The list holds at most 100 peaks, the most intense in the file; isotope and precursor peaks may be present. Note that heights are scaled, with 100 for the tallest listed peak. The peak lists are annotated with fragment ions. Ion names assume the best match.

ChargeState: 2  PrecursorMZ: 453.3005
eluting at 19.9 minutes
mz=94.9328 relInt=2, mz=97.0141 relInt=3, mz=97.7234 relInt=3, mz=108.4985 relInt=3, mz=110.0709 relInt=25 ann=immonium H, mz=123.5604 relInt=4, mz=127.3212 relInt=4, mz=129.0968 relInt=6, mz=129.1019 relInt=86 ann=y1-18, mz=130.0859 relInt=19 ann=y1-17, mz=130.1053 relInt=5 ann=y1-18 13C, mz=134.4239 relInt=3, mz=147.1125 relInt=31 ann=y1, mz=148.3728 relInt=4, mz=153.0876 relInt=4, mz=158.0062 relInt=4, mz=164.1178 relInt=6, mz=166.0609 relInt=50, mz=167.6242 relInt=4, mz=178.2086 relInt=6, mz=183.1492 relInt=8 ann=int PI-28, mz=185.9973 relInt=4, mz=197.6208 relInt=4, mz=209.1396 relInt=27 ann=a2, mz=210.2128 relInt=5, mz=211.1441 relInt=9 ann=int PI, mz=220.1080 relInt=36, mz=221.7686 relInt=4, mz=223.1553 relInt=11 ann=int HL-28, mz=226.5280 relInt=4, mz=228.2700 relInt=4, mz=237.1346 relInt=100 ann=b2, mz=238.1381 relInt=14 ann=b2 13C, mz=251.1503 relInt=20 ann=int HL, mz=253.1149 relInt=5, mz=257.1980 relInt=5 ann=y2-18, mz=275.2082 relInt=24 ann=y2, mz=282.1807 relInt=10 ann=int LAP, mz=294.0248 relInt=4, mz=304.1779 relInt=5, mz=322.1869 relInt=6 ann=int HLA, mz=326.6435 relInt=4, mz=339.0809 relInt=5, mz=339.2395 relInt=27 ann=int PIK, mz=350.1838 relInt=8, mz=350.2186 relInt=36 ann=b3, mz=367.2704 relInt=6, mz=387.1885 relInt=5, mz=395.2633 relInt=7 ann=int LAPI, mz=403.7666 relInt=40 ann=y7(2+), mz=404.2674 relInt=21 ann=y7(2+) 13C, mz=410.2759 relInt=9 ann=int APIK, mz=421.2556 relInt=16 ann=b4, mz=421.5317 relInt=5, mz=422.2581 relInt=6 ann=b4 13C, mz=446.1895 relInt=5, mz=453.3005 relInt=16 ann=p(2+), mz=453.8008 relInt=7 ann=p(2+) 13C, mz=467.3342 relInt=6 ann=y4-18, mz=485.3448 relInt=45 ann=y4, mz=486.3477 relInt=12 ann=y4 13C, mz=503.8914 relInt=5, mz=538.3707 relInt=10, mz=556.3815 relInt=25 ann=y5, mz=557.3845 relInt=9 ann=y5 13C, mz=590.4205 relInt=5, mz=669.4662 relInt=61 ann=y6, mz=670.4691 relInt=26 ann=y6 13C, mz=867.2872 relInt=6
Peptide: VHLAPIKK
Match probability: 99%
Also possible: none found
Modified residues: none | Monoisotopic mass: 904.5858 Da | Mass error: +0.7 ppm | Matched intensity: 76% | Cleavages seen: 6 of 7 | From protein: ATP-dependent zinc metalloprotease FtsH (ftsH, A5FGN4) | Position in protein: 374-381 | Protein's organism: Flavobacterium johnsoniae | Neutral mass: 904.586 Da | Order taken from the database: P5-I6

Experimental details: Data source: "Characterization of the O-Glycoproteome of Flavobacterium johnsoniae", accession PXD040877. The biological source of the sample is Flavobacterium johnsoniae UW101. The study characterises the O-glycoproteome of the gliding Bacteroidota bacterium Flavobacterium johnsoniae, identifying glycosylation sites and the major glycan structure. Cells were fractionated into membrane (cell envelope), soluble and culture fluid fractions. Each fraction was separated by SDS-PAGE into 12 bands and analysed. Recorded for this sample: strain: UW101; extract: SDS-PAGE gel bands, trypsin digest. Proteins were subjected to digestion with trypsin. What were the spectra measured on? Orbitrap Fusion Lumos.